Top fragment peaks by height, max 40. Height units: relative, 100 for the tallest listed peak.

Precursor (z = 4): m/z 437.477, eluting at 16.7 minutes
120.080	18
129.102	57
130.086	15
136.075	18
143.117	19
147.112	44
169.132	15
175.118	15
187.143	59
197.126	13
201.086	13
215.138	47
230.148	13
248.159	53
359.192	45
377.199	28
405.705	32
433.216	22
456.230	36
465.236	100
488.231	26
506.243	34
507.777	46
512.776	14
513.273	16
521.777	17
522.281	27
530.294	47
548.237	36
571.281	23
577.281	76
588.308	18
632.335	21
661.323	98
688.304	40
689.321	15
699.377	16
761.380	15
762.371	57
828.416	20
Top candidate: GLREDKETLQAEETK
Probability correct: 0.99
Formula: C72H123N21O29
Calculated mass: 1745.8796 Da
Intensity explained: 63%
Bonds covered: 10 of 14
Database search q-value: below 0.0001
Protein: Structural maintenance of chromosomes protein 3 (smc-3, B2FDA8)
Labelled peaks: y1-H2O 129.102 | y1-NH3 130.086 | a2 143.117 | y1 147.112 | int TL-CO 187.143 | int TL-H2O 197.126 | int AE 201.086 | int TL 215.138 | y2-H2O 230.148 | y2 248.159 | y3-H2O 359.192 | y3 377.199 | b7-H2O²⁺ 405.705 | parent-NH3⁴⁺ 433.216 | b8-H2O²⁺ 456.230 | b8²⁺ 465.236 | y4-H2O 488.231 | y4 506.243 | b9-H2O²⁺ 512.776 | b9-H2O²⁺ 13C 513.273 | b9²⁺ 521.777 | b5 571.281 | y5 577.281 | b6 699.377 | b7 828.416

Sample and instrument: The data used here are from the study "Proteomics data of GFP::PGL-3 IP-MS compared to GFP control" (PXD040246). Sample organism: Caenorhabditis elegans. Experimental condition: material: embryos; treatment: heat stress (26 °C); extract: GFP-Trap immunoprecipitation. The sample was digested using trypsin. Instrument = Orbitrap Exploris 480; fragmentation = HCD.